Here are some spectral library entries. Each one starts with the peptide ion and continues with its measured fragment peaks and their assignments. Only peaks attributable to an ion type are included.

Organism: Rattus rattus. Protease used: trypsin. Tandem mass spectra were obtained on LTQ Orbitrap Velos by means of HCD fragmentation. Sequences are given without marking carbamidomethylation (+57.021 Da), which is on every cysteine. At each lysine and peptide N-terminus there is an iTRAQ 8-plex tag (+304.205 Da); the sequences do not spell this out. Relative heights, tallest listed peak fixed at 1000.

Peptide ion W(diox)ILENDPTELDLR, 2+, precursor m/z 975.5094
{158.092, 99} [y1-NH3]
{171.113, 40} [internal-PT-CO]
{175.119, 368} [y1]
{181.097, 58} [internal-PT-H2O]
{199.108, 49} [internal-PT]
{231.098, 31} [internal-TE]
{271.177, 124} [y2-NH3]
{288.203, 1000} [y2]
{310.140, 83} [internal-PTE-H2O]
{328.151, 82} [internal-PTE]
{386.203, 33} [y3-NH3]
{441.235, 30} [internal-PTEL]
{495.284, 138} [a1]
{516.315, 47} [y4]
{523.280, 551} [b1]
{556.261, 82} [internal-PTELD]
{608.369, 98} [a2]
{636.364, 108} [b2]
{749.448, 48} [b3]
{825.447, 37} [y7-H2O]
{826.438, 32} [y7-NH3]
{843.458, 325} [y7]
Confidence: 0.90

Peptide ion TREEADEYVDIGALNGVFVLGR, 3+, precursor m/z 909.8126
{136.076, 507} [immonium Y]
{158.093, 54} [y1-NH3]
{175.119, 151} [y1]
{219.150, 52} [internal-VF-CO]
{232.141, 85} [y2]
{247.145, 72} [internal-VF]
{271.140, 111} [internal-NGV]
{286.140, 65} [internal-DIG]
{304.166, 62} [internal-GVF]
{328.199, 73} [y3-NH3]
{345.225, 99} [y3]
{410.726, 91} [b4 2+]
{444.295, 74} [y4]
{446.245, 56} [b5 2+]
{494.754, 60} [b6-H2O 2+]
{503.759, 1000} [b6 2+]
{568.280, 655} [b7 2+]
{591.363, 166} [y5]
{649.812, 298} [b8 2+]
{699.345, 56} [b9 2+]
{747.453, 170} [y7]
{756.860, 406} [b10 2+]
{820.446, 52} [b4]
{844.474, 56} [y8-NH3]
{861.496, 220} [y8]
{974.582, 116} [y9]
{1006.510, 285} [b6]
{1045.618, 69} [y10]
{1102.641, 230} [y11]
{1107.562, 54} [a7]
{1135.552, 222} [b7]
{1215.721, 63} [y12]
{1298.625, 50} [b8]
Confidence: 0.99